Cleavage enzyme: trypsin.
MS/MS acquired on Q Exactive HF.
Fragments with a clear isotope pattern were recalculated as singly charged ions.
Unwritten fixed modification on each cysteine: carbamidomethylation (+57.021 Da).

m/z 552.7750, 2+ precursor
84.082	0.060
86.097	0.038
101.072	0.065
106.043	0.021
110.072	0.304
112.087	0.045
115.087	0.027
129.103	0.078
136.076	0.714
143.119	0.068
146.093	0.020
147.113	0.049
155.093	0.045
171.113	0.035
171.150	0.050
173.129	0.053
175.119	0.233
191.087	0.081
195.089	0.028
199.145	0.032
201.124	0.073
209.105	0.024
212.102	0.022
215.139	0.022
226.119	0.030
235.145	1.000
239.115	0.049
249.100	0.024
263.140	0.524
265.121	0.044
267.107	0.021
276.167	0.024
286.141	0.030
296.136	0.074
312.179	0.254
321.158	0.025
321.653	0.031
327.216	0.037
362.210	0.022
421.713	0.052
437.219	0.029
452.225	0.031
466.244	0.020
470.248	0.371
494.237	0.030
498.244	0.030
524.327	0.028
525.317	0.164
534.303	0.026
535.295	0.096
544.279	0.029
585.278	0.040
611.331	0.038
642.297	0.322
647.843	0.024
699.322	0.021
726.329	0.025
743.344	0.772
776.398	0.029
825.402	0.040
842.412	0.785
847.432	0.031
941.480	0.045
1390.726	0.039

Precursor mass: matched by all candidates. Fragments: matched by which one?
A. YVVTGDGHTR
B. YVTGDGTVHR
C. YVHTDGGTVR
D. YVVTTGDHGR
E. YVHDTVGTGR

Option A, YVVTGDGHTR. Count the b and y ions that match: 12 for A, 6 for B, 5 for C, 9 for D and 5 for E.

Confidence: very high
Matched peaks: 110.07 -> immonium H; 112.09 -> immonium R-NH3; 136.08 -> immonium Y; 171.15 -> int VV-CO; 173.13 -> int VT-CO; 175.12 -> y1; 195.09 -> int GH; 199.15 -> int VV; 201.12 -> int VT; 235.15 -> a2; 239.12 -> int HT; 263.14 -> b2; 276.17 -> y2; 296.14 -> int GHT; 321.65 -> y6++; 362.21 -> b3; 421.71 -> y8++; 470.25 -> y4; 585.28 -> y5; 642.30 -> y6; 743.34 -> y7; 842.41 -> y8; 941.48 -> y9